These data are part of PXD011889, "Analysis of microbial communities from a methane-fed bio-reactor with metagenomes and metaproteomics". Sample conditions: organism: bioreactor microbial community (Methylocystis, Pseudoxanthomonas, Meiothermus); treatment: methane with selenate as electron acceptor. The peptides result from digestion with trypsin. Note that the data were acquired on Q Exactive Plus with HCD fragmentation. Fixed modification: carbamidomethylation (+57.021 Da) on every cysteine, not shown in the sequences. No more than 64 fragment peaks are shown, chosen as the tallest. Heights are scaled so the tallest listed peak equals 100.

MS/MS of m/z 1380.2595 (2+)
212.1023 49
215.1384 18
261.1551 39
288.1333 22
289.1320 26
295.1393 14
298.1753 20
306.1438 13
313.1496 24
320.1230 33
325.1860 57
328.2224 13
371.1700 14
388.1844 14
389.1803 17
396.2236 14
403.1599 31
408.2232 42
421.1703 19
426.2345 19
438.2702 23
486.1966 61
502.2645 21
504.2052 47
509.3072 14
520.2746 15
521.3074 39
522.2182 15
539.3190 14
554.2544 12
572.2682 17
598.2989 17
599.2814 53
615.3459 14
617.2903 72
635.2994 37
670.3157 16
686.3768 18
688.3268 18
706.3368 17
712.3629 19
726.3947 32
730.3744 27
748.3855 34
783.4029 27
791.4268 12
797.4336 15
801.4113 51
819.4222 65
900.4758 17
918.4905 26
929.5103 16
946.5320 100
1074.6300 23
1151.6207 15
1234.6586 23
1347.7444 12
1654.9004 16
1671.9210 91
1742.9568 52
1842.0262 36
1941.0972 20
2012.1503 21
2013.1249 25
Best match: DGFTTLLAVVAPNLLCKPNTILFNK, probability 99%
Modified residues: only the fixed ones; Elemental formula: C127H207N31O35S; Calculated monoisotopic mass: 2758.5092 Da; Bonds covered: 16 of 24; Order not fixed by the main ion series: D1-F3, P12-L14, P18-I21, N24-K25
Fragment matches: internal PN (212.10) | internal TL (215.14) | y2 (261.16) | internal GFT-H2O (288.13) | internal CK (289.13) | internal PNT-H2O (295.14) | internal GFT (306.14) | internal PNT (313.15) | b3 (320.12) | internal PNL (325.19) | internal TLL (328.22) | internal APNL (396.22) | b4-H2O (403.16) | y3 (408.22) | b4 (421.17) | internal PNTI (426.23) | internal PNLL (438.27) | b5-H2O (504.21) | y4 (521.31) | b5 (522.22) | internal PNTIL (539.32) | internal PNLLC (598.30) | b6-H2O (617.29) | b6 (635.30) | internal PNLLCK (726.39) | b7-H2O (730.37) | b7 (748.39) | a8 (791.43) | b8-H2O (801.41) | b8 (819.42) | b9-H2O (900.48) | b9 (918.49) | y8-NH3 (929.51) | y8 (946.53) | y9 (1074.63) | y10 (1234.66) | y11 (1347.74) | y14-NH3 (1654.90) | y14 (1671.92) | y15 (1742.96) | y16 (1842.03) | y17 (1941.10)